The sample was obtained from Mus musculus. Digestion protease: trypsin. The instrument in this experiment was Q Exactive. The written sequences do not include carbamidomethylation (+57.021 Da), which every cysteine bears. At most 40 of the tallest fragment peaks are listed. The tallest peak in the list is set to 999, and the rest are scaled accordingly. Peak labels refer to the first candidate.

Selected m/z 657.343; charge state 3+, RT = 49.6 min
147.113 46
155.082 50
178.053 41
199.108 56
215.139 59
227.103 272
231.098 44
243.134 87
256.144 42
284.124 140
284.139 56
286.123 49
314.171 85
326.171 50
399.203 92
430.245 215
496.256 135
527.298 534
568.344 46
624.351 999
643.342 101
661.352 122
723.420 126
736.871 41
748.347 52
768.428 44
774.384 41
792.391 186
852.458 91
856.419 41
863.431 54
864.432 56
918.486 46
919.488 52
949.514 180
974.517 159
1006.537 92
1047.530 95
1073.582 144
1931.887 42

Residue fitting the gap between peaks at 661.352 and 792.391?
Gap 131.039: methionine (M), residue mass 131.040.

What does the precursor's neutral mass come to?
Neutral mass = 3 × (m/z − 1.00728) = 1969.007 Da.

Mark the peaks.
147.11 y1
430.25 y3
527.30 y4
624.35 y5
723.42 y6
852.46 y7
949.51 y8
1006.54 y9
661.35 b6
792.39 b7
863.43 b8
643.34 b6-H2O
774.38 b7-H2O
155.08 int(GP)
199.11 int(PE-CO)
227.10 int(PE)
256.14 int(PW-CO)
284.12 int(GPE)
284.14 int(PW)
326.17 int(PEV)
864.43 b8 13C

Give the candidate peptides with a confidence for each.
KTQTTTMATGPEVPPPWK [high]

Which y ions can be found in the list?
y1, y3, y4, y5, y6, y7, y8 and y9.

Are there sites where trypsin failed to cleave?
Uncut after K1; total 1.

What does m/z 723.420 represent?
m/z 723.420 is due to y6, that is, the last 6 residues (VPPPWK), charge 1+.

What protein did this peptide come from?
Titin (Ttn, A2ASS6), residues 328 to 345.